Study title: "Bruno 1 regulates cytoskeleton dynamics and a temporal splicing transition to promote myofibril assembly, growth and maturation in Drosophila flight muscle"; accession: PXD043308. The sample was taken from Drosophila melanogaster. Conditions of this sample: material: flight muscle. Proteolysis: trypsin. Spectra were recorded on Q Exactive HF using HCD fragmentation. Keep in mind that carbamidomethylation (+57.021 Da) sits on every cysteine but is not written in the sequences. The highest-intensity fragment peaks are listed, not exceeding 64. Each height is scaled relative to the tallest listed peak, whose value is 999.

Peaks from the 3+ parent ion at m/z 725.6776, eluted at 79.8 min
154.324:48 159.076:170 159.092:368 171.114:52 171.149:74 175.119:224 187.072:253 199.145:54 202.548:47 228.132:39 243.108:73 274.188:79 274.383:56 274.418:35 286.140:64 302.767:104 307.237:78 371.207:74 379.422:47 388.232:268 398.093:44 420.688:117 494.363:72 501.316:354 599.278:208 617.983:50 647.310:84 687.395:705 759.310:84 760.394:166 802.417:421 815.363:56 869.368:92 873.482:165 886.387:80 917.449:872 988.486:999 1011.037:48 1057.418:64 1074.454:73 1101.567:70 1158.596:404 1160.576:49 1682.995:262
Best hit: DAVQNASEAMGLADDWLNVR
Estimated probability: 99%
Theoretical neutral mass: 2174.0062 Da | Precursor mass error: +2.2 ppm | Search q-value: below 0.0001 | Neutral mass: 2174.011 Da | Residues the ladder does not order: D1-A2, Q4-A6, S7-A9
Fragment annotation: 175.119 y1, 274.188 y2, 388.232 y3, 501.316 y4, 687.395 y5, 802.417 y6, 917.449 y7, 988.486 y8, 1101.567 y9, 1158.596 y10, 187.072 b2, 286.140 b3, 599.278 b6, 886.387 b9, 1074.454 b11, 371.207 y3-NH3, 869.368 b9-NH3, 1057.418 b11-NH3, 159.076 a2, 171.114 internal AV, 243.108 internal QN, 159.092 immonium W